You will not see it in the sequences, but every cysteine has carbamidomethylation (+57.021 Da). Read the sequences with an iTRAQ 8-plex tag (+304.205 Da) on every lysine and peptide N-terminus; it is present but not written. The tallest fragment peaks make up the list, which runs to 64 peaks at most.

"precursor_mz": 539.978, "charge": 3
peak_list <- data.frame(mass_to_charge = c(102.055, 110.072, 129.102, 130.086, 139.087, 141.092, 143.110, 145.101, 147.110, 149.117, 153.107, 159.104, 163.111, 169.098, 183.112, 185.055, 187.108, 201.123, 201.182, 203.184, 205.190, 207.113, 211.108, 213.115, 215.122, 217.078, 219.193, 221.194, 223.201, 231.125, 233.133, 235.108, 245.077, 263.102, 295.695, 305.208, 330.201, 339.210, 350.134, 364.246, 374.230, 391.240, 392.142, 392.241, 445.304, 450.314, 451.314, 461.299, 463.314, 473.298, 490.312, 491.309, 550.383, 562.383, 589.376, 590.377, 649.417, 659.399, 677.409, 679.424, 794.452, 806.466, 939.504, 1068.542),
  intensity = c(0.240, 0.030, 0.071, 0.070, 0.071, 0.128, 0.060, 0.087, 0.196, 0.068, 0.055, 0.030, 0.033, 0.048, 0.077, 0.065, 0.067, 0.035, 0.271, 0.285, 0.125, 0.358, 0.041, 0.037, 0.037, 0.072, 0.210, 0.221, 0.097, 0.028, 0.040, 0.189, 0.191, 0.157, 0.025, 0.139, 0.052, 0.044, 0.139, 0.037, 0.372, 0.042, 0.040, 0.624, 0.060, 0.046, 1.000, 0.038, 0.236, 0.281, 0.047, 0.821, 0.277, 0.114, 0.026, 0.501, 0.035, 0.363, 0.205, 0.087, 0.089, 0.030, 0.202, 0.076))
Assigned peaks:
- 451.314: y1 +K
- 550.383: y2 +V
- 679.424: y3 +E
- 794.452: y4 +D
- 392.241: b1 +S
- 491.309: b2 +V
- 590.377: b3 +V
- 677.409: b4 +S
- 939.504: b6 +FD
- 1068.542: b7 +E
- 473.298: b2-H2O
- 659.399: b4-H2O
- 806.466: b5-H2O
- 364.246: a1
- 463.314: a2
- 562.383: a3
- 649.417: a4
- 169.098: internal-VS-H2O
- 187.108: internal-VS
- 207.113: internal-SF-CO
- 217.078: internal-DE-CO
- 235.108: internal-SF
- 245.077: internal-DE
- 263.102: internal-FD
- 350.134: internal-SFD
- 392.142: internal-FDE
- 102.055: immonium E
- 305.208: whole tag
Top hit: SVVSFDEVK (99%)
Mods: only the fixed ones; Matched intensity: 67%; Bonds covered: 8 of 8; Protein match: Scaffold attachment factor B (SAFB, A0A452DUI5); Location: 603-611; Measured neutral mass: 1616.912 Da

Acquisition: Sample from Capra hircus. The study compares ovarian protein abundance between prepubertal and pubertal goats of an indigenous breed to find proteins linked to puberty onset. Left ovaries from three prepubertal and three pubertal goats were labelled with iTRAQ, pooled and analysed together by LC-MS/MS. Sample details: strain: Anhui white goat; material: ovary; itraq mix: prepubertal and pubertal ovaries. Protease: trypsin. The spectra were recorded on Q Exactive HF.